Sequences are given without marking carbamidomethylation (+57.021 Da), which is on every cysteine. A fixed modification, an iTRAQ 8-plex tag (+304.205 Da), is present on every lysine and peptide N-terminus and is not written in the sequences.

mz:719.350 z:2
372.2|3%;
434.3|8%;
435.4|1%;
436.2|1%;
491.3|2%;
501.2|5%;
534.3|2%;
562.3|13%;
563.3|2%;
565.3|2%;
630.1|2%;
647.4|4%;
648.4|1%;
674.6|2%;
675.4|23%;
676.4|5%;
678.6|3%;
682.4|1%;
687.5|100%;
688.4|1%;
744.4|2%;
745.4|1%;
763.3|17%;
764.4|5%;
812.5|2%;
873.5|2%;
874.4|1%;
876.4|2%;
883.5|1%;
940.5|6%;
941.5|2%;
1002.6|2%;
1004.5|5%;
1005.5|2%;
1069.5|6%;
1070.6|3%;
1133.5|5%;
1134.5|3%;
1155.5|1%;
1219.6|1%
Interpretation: QQWEEEER (probable, 85%); or PEGSAEEEER as its M+1 isotope (unlikely, 5%)
Modified residues: only the fixed ones
Elemental formula: C54[13C]7H92N17[15N]O22
Calculated monoisotopic mass: 1436.6839 Da
Explained intensity: 7%
Measured neutral mass: 1436.685 Da
Explained peaks, assuming the first:
562.3 y(4)
563.3 y(4) M+1
876.4 b(4)

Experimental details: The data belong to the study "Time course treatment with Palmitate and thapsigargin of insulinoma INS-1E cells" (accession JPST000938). Species of origin: Rattus rattus. Digestion protease: trypsin. The spectra come from LTQ Orbitrap Velos, and fragmentation was by CID. Low-resolution MS/MS; allow 0.5 m/z on fragment masses.